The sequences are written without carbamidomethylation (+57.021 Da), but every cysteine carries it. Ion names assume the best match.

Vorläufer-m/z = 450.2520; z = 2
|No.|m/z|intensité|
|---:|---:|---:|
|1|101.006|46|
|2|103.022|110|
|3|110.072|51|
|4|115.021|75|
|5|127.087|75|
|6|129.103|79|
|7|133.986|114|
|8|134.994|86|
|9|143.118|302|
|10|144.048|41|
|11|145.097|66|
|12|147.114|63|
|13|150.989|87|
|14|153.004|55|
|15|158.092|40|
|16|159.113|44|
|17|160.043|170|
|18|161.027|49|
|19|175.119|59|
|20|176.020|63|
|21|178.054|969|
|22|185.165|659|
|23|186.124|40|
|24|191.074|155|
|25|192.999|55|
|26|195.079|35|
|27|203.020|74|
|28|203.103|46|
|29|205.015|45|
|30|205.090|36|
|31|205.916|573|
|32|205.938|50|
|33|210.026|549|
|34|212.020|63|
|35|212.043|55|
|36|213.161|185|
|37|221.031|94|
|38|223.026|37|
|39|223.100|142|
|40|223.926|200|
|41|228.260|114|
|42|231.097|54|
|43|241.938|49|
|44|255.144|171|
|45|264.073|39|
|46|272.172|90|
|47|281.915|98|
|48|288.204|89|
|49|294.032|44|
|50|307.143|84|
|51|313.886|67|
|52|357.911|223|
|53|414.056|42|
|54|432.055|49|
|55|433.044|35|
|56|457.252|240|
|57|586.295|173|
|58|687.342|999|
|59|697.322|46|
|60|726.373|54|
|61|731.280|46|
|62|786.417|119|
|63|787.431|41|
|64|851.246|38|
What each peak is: 175.119 [y1 +R]; 272.172 [y2 +P]; 457.252 [y4 +GQ]; 586.295 [y5 +E]; 687.342 [y6 +T]; 786.417 [y7 +V]; 213.161 [b2 +LV]; 158.092 [y1-17]; 255.144 [y2-17]; 185.165 [a2]
Leading candidate: LVTEGQPR
ID confidence: firm
Formula: C38H66N12O13
Calculated monoisotopic mass: 898.4872 Da
Mass error: +2.5 ppm
Cleavages seen: 6 of 7
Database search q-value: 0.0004
Residues the ladder does not order: G5-Q6

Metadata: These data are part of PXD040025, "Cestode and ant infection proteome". Source organism: Temnothorax nylanderi. The protein sample was treated with trypsin for digestion. The mass spectrometer used was Q Exactive HF, with HCD as the fragmentation method.